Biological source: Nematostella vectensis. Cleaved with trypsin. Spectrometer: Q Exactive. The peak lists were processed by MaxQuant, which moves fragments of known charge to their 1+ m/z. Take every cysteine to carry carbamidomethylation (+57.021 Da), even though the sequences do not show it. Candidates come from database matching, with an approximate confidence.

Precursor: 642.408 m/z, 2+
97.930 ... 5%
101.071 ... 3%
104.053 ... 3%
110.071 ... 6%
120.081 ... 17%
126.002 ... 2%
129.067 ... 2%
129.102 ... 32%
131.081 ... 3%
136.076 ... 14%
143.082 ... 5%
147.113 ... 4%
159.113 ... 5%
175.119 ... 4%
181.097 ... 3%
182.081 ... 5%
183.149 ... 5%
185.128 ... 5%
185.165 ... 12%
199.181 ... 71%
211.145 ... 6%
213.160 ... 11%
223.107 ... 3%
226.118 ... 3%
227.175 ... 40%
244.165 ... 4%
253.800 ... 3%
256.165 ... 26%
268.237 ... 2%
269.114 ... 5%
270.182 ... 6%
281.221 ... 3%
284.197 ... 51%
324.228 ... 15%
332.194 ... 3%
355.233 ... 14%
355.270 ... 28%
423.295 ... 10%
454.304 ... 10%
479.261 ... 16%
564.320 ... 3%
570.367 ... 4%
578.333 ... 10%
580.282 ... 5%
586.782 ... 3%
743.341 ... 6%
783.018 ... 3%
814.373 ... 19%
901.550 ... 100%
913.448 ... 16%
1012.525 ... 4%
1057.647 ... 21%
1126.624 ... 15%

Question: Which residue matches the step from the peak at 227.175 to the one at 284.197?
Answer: Measured gap 57.022 versus residue mass 57.021: a match to glycine (G).

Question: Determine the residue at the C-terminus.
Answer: Lysine, written K.

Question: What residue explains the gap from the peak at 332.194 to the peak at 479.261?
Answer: gap=147.067; residue=phenylalanine (F); residue mass=147.068

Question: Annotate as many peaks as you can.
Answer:
- 120.081: immonium F
- 129.102: y1-H2O+
- 147.113: y1+
- 183.149: int(PL-CO)
- 185.165: int(LV-CO)
- 199.181: a2+
- 211.145: int(PL)
- 213.160: int(LV)
- 227.175: b2+
- 270.182: int(IGV)
- 284.197: b3+
- 324.228: int(PLL)
- 332.194: y3+
- 423.295: int(VPLL)
- 479.261: y4+
- 570.367: int(PLLVF)
- 578.333: y5+
- 901.550: y8+
- 1057.647: y10+

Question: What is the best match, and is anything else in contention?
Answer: LIGVPLLVFANK - 99%

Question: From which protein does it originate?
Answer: ADP-ribosylation factor-like protein 3 (NEMVEDRAFT_v1g218041, A7SVC4), residues 117 to 128 (not unique: other genes encoding it, 1).